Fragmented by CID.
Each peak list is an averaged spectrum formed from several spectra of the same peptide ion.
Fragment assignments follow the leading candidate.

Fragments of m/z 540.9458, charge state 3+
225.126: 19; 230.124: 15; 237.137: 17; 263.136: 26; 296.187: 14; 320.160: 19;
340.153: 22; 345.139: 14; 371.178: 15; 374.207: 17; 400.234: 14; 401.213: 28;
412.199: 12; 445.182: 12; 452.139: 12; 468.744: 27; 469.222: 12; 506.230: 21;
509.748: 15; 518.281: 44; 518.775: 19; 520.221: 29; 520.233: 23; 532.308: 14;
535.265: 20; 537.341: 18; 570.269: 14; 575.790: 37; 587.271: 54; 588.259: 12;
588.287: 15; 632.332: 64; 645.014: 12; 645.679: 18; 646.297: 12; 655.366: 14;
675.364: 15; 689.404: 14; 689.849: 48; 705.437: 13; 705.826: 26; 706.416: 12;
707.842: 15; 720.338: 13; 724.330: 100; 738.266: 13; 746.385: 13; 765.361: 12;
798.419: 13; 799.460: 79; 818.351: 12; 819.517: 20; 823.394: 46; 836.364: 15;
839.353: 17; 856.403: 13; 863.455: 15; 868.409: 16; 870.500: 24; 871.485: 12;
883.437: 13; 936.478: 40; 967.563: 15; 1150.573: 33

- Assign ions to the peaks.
  401.213 [y3 +PER], 587.271 [y5 +GE], 724.330 [y6 +H], 823.394 [y7 +V], 412.199 [y7(2+)], 936.478 [y8 +L], 468.744 [y8(2+)], 518.281 [y9(2+) +V], 1150.573 [y10 +D], 575.790 [y10(2+)], 632.332 [y11(2+) +I], 689.849 [y12(2+) +D], 746.385 [y13(2+) +L], 798.419 [b7], 535.265 [p-17(3+)], 237.137 [int VH], 518.775 [y9(2+) M+1]

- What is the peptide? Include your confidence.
  ELDIDVLVHGEPER
Chance of being right: 99%

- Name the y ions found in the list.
  y3, y5, y6, y7, y8, y9, y10, y11, y12 and y13.

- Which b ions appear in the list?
  b7.